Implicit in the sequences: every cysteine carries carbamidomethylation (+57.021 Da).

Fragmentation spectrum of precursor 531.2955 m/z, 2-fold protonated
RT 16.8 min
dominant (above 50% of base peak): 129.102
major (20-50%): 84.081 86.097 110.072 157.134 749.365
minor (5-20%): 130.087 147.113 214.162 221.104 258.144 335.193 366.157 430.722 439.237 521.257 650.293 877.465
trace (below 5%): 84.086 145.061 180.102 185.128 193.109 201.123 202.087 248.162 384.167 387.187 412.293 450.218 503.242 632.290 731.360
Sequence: AIKVEADSTK [secure]
Precursor error: +0.0 ppm
Share of listed intensity explained: 76%
Bond coverage: 8 of 9
Protein: Peroxiredoxin-5 (DPMN_086553, A0A9D4KR41)
Protein positions: 168-177
Neutral mass: 1060.576 Da
Residues whose order the peaks leave open: A1-I2
Labelled peaks: 147.113 [y1] | 248.162 [y2] | 335.193 [y3] | 450.218 [y4] | 521.257 [y5] | 650.293 [y6] | 749.365 [y7] | 877.465 [y8] | 439.237 [y8++] | 185.128 [b2] | 412.293 [b4] | 129.102 [y1-H2O] | 130.087 [y1-NH3] | 503.242 [y5-H2O] | 632.290 [y6-H2O] | 731.360 [y7-H2O] | 430.722 [y8-NH3++] | 157.134 [a2] | 84.081 [imm. K-NH3] | 86.097 [imm. L/I]

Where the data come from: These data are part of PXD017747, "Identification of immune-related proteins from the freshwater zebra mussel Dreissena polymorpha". This sample is of Dreissena polymorpha origin. Enzymatic digestion was performed using trypsin. The mass spectrometer used for acquisition was Q Exactive HF.